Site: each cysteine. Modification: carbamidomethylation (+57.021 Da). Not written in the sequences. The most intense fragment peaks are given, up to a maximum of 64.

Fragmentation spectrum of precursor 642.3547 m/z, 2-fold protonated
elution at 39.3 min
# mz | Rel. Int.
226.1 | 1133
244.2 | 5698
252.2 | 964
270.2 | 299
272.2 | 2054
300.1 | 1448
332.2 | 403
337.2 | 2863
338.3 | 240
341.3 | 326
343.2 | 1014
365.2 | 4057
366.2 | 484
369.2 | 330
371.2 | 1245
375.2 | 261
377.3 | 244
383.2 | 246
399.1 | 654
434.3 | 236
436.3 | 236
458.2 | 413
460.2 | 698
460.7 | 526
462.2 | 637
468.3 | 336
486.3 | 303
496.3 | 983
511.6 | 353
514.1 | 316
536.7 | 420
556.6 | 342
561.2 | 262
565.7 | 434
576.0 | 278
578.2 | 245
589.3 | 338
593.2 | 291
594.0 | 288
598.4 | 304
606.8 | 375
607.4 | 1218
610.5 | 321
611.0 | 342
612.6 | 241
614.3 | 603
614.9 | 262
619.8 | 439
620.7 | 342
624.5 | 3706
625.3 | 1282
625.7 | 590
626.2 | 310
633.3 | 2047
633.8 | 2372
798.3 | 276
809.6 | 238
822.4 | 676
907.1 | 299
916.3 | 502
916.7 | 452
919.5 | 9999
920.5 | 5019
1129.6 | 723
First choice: GPPLPPPPQQQK
Confidence in the match: highly likely, 90%
PTMs: none
Chemical formula: C59H94N16O16
Monoisotopic mass: 1282.7034 Da
Precursor mass error: -6.6 ppm
Share of listed intensity explained: 43%
Bond coverage: 4 of 11
Species: Prymnesium parvum
Residues the ladder does not order: G1-P2, P6-K12
Annotated peaks: y8 919.5, y8 iso1 920.5, b4 365.2, a4 337.2, parent-H2O++ 633.3, b3 252.2, y10 1129.6, y7 822.4, b5 462.2, b4 iso1 366.2, a5 434.3

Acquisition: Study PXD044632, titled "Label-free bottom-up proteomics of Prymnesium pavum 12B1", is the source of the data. The origin of the sample is Prymnesium parvum. Sample details: strain: 12B1; material: lyophilized cell pellet; extract: tryptic peptides (urea/SDS lysate). The protease used was trypsin. Run on Orbitrap Fusion, fragmented with CID. The fragment scans are low resolution (about ±0.5 m/z).